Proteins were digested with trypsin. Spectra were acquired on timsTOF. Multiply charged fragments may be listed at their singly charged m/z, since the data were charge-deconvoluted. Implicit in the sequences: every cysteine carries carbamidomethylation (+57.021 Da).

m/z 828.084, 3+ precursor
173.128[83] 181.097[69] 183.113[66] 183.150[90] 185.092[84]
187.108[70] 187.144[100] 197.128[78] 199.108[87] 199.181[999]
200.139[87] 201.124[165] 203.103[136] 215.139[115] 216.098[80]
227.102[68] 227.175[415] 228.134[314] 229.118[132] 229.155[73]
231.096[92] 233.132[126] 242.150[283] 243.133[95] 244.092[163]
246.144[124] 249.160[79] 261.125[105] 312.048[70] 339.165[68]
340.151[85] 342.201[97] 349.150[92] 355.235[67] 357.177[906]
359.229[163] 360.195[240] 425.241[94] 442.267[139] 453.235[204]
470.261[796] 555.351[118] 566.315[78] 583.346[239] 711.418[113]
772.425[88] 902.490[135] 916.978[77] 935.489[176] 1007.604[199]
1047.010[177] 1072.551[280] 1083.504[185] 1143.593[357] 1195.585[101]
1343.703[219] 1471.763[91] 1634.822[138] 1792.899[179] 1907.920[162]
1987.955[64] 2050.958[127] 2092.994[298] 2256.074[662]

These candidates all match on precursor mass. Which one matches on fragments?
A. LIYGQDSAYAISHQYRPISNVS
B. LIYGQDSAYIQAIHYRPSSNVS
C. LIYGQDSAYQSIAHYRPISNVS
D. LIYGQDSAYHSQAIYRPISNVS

C - LIYGQDSAYQSIAHYRPISNVS. Count of matched b and y ions: 11 for A, 8 for B, 13 for C and 10 for D.

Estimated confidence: very high, 99%
Ions assigned: y7+ at 772.43; y8+ at 935.49; y9+ at 1072.55; y10+ at 1143.59; y12+ at 1343.70; y13+ at 1471.76; y14+ at 1634.82; y16+ at 1792.90; y17+ at 1907.92; y19+ at 2092.99; y19++ at 1047.01; y20+ at 2256.07; b2+ at 227.18; y2-H2O+ at 187.11; a2+ at 199.18; internal-YGQ at 349.15